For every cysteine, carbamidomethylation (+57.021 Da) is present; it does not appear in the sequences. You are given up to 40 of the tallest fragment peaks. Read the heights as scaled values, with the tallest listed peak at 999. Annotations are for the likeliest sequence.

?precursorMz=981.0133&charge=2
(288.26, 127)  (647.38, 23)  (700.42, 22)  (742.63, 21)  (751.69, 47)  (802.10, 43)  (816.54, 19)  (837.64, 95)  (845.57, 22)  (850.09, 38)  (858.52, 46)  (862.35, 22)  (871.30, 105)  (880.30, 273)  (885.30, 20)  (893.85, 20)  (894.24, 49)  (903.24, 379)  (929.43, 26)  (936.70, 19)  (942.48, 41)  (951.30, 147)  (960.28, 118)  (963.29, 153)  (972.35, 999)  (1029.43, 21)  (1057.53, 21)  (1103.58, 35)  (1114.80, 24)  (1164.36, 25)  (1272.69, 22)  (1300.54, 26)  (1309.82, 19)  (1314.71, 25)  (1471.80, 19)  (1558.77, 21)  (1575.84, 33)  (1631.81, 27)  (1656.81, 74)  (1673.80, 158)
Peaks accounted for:
- y2, 288.26
- y5, 647.38
- y9, 1103.58
- y12++, 751.69
- y14++, 880.30
- b7, 858.52
- b8, 929.43
- b9, 1057.53
- b11, 1314.71
- b13, 1558.77
- b14, 1673.80
- b14++, 837.64
- y12-H2O++, 742.63
- y14-H2O++, 871.30
- b14-NH3, 1656.81
- p-H2O++, 972.35
Shortlist:
1. SDKERLEAQTRPFDLR (99%)
Calculated mass: 1960.0126 Da | Cleavages seen: 8 of 15 | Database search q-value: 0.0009 | Species: Pogona vitticeps | Precursor neutral mass: 1960.012 Da

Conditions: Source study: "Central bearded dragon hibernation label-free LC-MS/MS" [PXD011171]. In terms of species, the sample is from Pogona vitticeps. Peptides were produced with trypsin as the protease. The instrument was Orbitrap Fusion Lumos. Fragments were measured at unit resolution, so match them within 0.5 m/z.